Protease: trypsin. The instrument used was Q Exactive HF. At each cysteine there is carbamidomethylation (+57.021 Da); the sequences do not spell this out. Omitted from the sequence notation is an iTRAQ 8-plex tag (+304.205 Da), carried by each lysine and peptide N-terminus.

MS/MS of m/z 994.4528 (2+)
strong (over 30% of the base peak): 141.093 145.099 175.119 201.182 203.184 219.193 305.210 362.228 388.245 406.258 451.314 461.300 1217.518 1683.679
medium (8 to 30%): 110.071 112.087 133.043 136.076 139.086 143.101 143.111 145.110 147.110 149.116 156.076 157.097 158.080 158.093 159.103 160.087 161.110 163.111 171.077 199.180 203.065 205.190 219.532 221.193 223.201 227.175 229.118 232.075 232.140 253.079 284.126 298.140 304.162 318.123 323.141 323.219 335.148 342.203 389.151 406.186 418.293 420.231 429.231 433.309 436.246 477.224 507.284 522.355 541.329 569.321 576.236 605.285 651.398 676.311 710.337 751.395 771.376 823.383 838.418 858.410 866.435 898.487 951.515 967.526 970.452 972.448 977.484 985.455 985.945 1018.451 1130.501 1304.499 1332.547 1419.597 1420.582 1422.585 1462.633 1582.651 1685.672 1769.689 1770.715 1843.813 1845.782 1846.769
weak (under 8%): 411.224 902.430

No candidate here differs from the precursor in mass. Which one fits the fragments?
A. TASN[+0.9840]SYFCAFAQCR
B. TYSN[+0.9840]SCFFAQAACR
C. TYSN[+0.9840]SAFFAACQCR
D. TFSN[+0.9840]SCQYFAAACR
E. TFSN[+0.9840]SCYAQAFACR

Selected: B, TYSN[+0.9840]SCFFAQAACR. Matched fragment ions of the b and y series: 4 for A, 18 for B, 11 for C, 7 for D and 6 for E.

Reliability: 0.99
Peak assignments:
- immonium R-NH3, 112.09
- immonium C(cam), 133.04
- immonium Y, 136.08
- y1-NH3, 158.09
- y1, 175.12
- whole tag, 305.21
- y2-NH3, 318.12
- y2, 335.15
- y3, 406.19
- b1, 406.26
- y4, 477.22
- a2, 541.33
- b2, 569.32
- y5, 605.29
- y6, 676.31
- b4, 771.38
- y7, 823.38
- b5, 858.41
- y8, 970.45
- precursor-H2O++, 985.46
- precursor-NH3++, 985.95
- b6, 1018.45
- y9, 1130.50
- y10, 1217.52
- y11, 1332.55
- y12, 1419.60
- y13, 1582.65